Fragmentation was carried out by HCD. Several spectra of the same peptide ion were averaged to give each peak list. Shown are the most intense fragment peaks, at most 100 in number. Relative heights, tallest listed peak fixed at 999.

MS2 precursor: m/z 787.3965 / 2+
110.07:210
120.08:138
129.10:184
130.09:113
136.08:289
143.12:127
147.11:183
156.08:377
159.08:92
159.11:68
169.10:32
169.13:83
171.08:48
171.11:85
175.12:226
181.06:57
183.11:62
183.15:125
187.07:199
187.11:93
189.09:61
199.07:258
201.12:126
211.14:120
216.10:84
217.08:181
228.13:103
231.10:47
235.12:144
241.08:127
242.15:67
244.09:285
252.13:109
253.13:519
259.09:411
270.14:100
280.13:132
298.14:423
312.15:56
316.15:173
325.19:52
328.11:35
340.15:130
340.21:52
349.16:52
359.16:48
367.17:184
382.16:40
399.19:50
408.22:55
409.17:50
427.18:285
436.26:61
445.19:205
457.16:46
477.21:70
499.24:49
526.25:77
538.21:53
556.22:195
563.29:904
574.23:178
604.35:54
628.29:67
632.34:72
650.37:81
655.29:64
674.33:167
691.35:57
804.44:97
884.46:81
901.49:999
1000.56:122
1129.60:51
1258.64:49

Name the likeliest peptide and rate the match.
ESVEEVPLQPVNPH
Confidence: 0.99
Lower-ranked matches: none

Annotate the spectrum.
156.08 [y1], 253.13 [y2], 367.17 [y3], 563.29 [y5], 691.35 [y6], 804.44 [y7], 901.49 [y8], 1000.56 [y9], 1129.60 [y10], 1258.64 [y11], 217.08 [b2], 316.15 [b3], 445.19 [b4], 574.23 [b5], 235.12 [y2-H2O], 349.16 [y3-H2O], 674.33 [y6-NH3], 884.46 [y8-NH3], 199.07 [b2-H2O], 298.14 [b3-H2O], 427.18 [b4-H2O], 556.22 [b5-H2O], 655.29 [b6-H2O], 189.09 [a2], 159.11 [internal-SV-CO], 169.10 [internal-SV-H2O], 183.15 [internal-PL-CO], 187.11 [internal-SV], 211.14 [internal-PL], 231.10 [internal-EE-CO], 241.08 [internal-EE-H2O], 242.15 [internal-LQ], 259.09 [internal-EE], 325.19 [internal-QPV], 408.22 [internal-PVNP], 436.26 [internal-PLQP], 110.07 [Imm-H]

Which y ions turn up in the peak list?
y1, y2, y3, y5, y6, y7, y8, y9, y10 and y11.

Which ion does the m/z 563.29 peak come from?
m/z 563.29, ion y5, the last 5 residues (PVNPH), charge 1+.